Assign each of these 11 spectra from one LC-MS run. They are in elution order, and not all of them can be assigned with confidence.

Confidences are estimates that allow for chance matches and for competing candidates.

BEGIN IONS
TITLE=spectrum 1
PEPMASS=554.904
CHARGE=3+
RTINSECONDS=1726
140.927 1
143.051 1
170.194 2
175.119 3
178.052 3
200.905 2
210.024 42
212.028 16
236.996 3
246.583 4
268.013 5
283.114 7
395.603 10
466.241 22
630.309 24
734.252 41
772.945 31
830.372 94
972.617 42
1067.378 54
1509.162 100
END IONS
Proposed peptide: DHC(+57.02)SYAVNSYYQR
Probability correct: 0.90
Fragment annotation:
  175.12 y1+
  466.24 y3+
  734.25 b6+
  830.37 y6+

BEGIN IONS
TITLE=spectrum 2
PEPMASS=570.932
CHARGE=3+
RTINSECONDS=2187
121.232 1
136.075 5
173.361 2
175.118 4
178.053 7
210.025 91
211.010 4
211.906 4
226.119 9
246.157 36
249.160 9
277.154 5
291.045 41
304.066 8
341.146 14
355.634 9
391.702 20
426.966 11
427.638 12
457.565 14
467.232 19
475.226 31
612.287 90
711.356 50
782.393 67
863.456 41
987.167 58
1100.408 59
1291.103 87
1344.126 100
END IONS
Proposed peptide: (-17.03)-QNSPQDYLAVHNDAR
Probability correct: 0.90
Fragment annotation:
  136.08 immonium Y
  175.12 y1+
  246.16 y2+
  341.15 internal PQD
  391.70 y7++
  475.23 y4+
  612.29 y5+
  711.36 y6+
  782.39 y7+

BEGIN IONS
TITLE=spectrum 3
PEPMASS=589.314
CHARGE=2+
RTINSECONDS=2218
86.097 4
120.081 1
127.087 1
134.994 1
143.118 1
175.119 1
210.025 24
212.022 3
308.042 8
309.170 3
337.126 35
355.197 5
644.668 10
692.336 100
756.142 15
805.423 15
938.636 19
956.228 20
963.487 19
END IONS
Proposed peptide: LTGTIPESFGR
Probability correct: 0.90
Fragment annotation:
  86.10 immonium L/I
  120.08 immonium F
  175.12 y1+
  355.20 b4-H2O+
  692.34 y6+
  805.42 y7+
  963.49 y9+

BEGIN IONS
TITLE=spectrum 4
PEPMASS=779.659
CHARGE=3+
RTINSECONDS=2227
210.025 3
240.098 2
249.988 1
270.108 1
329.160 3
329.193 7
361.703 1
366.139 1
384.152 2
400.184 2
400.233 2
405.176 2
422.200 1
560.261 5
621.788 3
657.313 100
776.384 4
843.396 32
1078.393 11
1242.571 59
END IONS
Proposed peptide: EQGSPGDYC(+57.02)TPSSQWPC(+57.02)APGR
Probability correct: 0.90
Fragment annotation:
  240.10 b2-H2O+
  270.11 internal PGD
  329.16 y6++
  329.19 y3+
  384.15 b4-H2O+
  400.18 internal PSSQ
  400.23 y4+
  422.20 y7++
  560.26 y5+
  621.79 y11++
  657.31 y6+
  843.40 y7+
  1242.57 y11+

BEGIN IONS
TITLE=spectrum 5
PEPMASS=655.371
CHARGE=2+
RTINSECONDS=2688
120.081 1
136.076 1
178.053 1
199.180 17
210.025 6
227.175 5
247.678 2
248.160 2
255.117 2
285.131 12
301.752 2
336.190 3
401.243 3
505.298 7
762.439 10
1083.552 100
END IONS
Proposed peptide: LISSFSAVGLSTK
Probability correct: 0.90
Fragment annotation:
  120.08 immonium F
  199.18 a2+
  227.18 b2+
  248.16 y2+
  401.24 b4+
  505.30 y5+
  762.44 y8+
  1083.55 y11+

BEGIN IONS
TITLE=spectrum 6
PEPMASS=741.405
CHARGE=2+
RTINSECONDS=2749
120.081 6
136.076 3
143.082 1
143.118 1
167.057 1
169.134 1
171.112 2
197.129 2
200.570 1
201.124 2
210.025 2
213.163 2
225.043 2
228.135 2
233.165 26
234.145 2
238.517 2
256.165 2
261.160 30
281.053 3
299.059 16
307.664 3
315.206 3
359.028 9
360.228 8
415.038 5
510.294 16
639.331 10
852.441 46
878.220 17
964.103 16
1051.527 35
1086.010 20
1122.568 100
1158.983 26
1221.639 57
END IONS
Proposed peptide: FLVAAQNVEYLSK
Probability correct: 0.99
Fragment annotation:
  120.08 immonium F
  136.08 immonium Y
  143.08 internal AA
  143.12 internal VA-CO
  171.11 internal VA
  201.12 internal LS
  233.17 a2+
  234.15 y2+
  261.16 b2+
  360.23 b3+
  510.29 y4+
  639.33 y5+
  852.44 y7+
  1051.53 y9+
  1122.57 y10+
  1221.64 y11+

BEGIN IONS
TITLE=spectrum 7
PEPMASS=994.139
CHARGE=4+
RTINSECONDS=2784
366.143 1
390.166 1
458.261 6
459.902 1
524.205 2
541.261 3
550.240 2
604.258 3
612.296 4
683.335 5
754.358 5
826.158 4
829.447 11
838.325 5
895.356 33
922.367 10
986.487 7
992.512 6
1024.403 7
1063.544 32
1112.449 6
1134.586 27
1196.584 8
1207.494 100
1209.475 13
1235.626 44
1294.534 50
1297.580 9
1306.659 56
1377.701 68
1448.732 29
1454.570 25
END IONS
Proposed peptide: GGALC(+57.02)GGNLC(+57.02)C(+57.02)SQFGWC(+57.02)GSTPEYC(+57.02)SPSQGC(+57.02)QSQC(+57.02)R
Probability correct: 0.60
Competing matches: something unlisted 0.40
Fragment annotation:
  390.17 internal PEY
  550.24 y4+
  604.26 y10++
  838.33 y6+
  895.36 y7+
  922.37 y15++
  1207.49 y10+
  1209.48 y20-NH3++
  1294.53 y11+
  1454.57 y12+

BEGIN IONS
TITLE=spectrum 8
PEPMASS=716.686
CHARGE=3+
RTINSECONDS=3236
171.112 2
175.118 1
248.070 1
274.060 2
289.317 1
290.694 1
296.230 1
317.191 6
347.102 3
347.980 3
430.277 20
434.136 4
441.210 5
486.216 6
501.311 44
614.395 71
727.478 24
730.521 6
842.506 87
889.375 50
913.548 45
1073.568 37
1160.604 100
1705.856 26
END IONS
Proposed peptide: AVEDAC(+57.02)SGVVSC(+57.02)ADILAIAAR
Probability correct: 0.99
Fragment annotation:
  171.11 b2+
  175.12 y1+
  248.07 internal C(+57.02)S
  317.19 y3+
  347.10 internal DAC(+57.02)
  430.28 y4+
  486.22 b5+
  501.31 y5+
  614.40 y6+
  727.48 y7+
  842.51 y8+
  889.38 b9+
  913.55 y9+
  1073.57 y10+
  1160.60 y11+

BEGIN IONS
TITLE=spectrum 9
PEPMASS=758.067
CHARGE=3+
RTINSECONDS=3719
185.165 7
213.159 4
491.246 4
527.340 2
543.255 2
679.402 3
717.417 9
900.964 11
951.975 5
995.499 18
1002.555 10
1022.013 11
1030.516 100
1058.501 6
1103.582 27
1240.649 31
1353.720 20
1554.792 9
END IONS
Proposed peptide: LVASTSC(+57.02)SLLHTAVDLINETK
Probability correct: 0.90
Fragment annotation:
  185.17 a2+
  213.16 b2+
  491.25 y4+
  717.42 y6+
  900.96 y16++
  1002.56 y9+
  1022.01 y19-NH3++
  1030.52 y19++
  1103.58 y10+
  1240.65 y11+
  1353.72 y12+

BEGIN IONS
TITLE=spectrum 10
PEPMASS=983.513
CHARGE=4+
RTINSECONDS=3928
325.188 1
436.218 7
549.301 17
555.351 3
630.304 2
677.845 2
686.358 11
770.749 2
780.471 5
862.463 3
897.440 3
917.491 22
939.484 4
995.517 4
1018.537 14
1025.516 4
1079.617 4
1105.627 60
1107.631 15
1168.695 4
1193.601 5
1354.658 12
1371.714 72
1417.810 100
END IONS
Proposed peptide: GPSPSC(+57.02)PTILKPDLMGPGALILASWPQQTPVTEVTSGK
Probability correct: 0.60
Competing matches: something unlisted 0.40
Fragment annotation:
  677.85 y13-NH3++
  686.36 y13++
  917.49 y9+
  995.52 b20++
  1018.54 y10+
  1371.71 y13+

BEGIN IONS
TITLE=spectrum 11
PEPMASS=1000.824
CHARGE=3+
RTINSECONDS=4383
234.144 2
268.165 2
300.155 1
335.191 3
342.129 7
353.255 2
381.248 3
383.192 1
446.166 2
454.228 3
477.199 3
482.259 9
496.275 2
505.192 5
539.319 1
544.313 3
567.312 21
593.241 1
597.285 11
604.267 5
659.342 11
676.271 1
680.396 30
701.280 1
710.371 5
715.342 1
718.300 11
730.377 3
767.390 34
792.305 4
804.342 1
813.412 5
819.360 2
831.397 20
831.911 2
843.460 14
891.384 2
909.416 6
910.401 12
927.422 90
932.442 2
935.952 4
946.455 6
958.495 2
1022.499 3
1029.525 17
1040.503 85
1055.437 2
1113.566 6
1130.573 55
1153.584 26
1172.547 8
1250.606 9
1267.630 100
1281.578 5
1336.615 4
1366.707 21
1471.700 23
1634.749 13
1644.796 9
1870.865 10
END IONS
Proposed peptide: ALDPGLIYDATPEDYVNLLC(+57.02)GLDFTSK
Probability correct: 0.99
Fragment annotation:
  234.14 y2+
  268.17 internal PGL
  300.16 b3+
  335.19 y3+
  342.13 internal PED
  381.25 internal PGLI
  383.19 internal LDPG
  446.17 internal C(+57.02)GLD
  454.23 b5+
  482.26 y4+
  505.19 internal PEDY
  539.32 a6+
  544.31 internal PGLIY
  567.31 b6+
  597.29 y5+
  659.34 internal PGLIYD
  680.40 b7+
  710.37 y6+
  718.30 internal PEDYVN
  767.39 y7+
  843.46 b8+
  909.42 y8-H2O+
  910.40 y8-NH3+
  927.42 y8+
  935.95 y16++
  958.50 b9+
  1022.50 y9-H2O+
  1029.53 b10+
  1040.50 y9+
  1130.57 b11+
  1153.58 y10+
  1250.61 y11-NH3+
  1267.63 y11+
  1366.71 y12+
  1471.70 b14+
  1634.75 b15+
  1644.80 y14+
  1870.87 y16+

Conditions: The protease here was trypsin. Instrument | Q Exactive.